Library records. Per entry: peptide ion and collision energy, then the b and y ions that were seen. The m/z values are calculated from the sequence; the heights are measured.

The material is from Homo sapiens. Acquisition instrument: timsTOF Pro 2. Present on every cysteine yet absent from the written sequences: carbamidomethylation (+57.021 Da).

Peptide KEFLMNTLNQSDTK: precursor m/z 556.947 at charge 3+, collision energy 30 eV
248.160,469 y(2)
363.187,431 y(3)
405.213,729 b(3)
432.718,599 b(7)++
450.219,662 y(4)
518.297,375 b(4)
546.281,751 b(9)++
576.272,368 y(10)++
578.278,803 y(5)
649.338,576 b(5)
692.321,1000 y(6)
763.381,454 b(6)
805.405,583 y(7)
864.428,156 b(7)
906.453,175 y(8)
977.512,190 b(8)

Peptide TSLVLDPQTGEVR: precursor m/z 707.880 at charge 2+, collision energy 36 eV
302.171,544 b(3)
401.239,736 b(4)
460.251,233 y(4)
629.350,694 b(6)
689.358,601 y(6)
786.410,705 y(7)
901.437,1000 y(8)
1014.521,632 y(9)
1113.590,591 y(10)
1226.674,270 y(11)

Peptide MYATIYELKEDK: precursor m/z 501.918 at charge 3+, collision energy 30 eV
262.140,215 y(2)
295.111,244 b(2)
316.684,450 y(5)++
391.182,485 y(3)
462.737,331 y(7)++
519.277,1000 y(4)
519.279,848 y(8)++
569.803,362 y(9)++
605.322,646 y(10)++
632.361,548 y(5)
686.853,360 y(11)++
761.404,581 y(6)
924.467,219 y(7)
1037.551,313 y(8)
1138.599,175 y(9)
1209.636,198 y(10)

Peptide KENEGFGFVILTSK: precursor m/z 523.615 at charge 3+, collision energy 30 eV
448.277,1000 y(4)
558.252,538 b(5)
561.361,841 y(5)
660.429,359 y(6)
762.342,848 b(7)
864.519,710 y(8)
909.410,648 b(8)
1008.479,607 b(9)

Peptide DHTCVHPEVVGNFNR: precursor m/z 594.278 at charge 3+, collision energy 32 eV
253.093,207 b(2)
375.653,403 b(6)++
488.701,187 b(8)++
514.171,173 b(4)
516.267,285 y(9)++
538.235,242 b(9)++
550.273,165 y(4)
584.797,189 y(10)++
587.769,276 b(10)++
607.295,1000 y(5)
613.240,124 b(5)
616.280,50 b(11)++
673.301,217 b(12)++
706.363,274 y(6)
714.346,341 y(12)++
750.299,271 b(6)
764.870,407 y(13)++
805.432,251 y(7)
934.474,336 y(8)
1031.527,239 y(9)
1168.586,159 y(10)

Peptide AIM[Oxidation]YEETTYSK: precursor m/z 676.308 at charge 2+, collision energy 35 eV
397.208,1000 y(3)
599.304,622 y(5)
728.346,686 y(6)
857.389,921 y(7)
1020.452,157 y(8)
1167.487,664 y(9)